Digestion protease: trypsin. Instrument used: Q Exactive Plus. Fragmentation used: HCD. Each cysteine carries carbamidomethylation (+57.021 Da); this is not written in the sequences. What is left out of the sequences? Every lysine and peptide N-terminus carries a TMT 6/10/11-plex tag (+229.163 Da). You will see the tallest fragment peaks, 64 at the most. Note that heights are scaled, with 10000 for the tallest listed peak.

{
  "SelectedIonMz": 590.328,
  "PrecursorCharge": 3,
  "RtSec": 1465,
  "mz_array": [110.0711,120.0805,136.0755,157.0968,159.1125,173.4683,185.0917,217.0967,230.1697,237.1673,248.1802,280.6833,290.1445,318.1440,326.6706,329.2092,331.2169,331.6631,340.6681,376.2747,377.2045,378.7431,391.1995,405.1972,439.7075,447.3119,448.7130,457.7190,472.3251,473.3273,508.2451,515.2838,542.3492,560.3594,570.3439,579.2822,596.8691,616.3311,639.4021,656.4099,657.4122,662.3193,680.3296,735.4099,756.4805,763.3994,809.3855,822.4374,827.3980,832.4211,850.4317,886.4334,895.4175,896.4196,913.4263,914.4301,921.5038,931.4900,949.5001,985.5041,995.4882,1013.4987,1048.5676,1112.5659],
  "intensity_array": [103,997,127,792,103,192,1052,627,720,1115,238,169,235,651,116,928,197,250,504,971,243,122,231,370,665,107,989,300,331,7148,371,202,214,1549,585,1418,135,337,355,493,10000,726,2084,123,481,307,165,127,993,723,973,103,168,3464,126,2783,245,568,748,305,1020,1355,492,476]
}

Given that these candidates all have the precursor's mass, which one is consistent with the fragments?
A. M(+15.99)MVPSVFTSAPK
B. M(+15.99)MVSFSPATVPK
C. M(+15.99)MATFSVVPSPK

Candidate C, M(+15.99)MATFSVVPSPK. Match counts for b and y ions: 5 for A, 5 for B and 17 for C.

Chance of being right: 90%
Could also be: MM(+15.99)ATFSVVPSPK (confidence 10%)
Matched peaks (top candidate):
Imm-F: 120.0805
PS-CO internal: 157.0968
PS internal: 185.0917
tag ion: 230.1697
y2++: 237.1673
y3++: 280.6833
y4++: 329.2092
y1: 376.2747
b1: 377.2045
y5++: 378.7431
y2: 473.3273
b2: 508.2451
b3-CH4SO: 515.2838
y3-H2O: 542.3492
y3: 560.3594
b3: 579.2822
b4-CH4SO: 616.3311
y4-H2O: 639.4021
y4: 657.4122
b4-H2O: 662.3193
b4: 680.3296
y5: 756.4805
b5-CH4SO: 763.3994
b5-H2O: 809.3855
b5: 827.3980
b6-CH4SO: 850.4317
a6: 886.4334
b6-H2O: 896.4196
b6: 914.4301
b7-CH4SO: 949.5001
a7: 985.5041
b7-H2O: 995.4882
b7: 1013.4987
b8-CH4SO: 1048.5676
b8: 1112.5659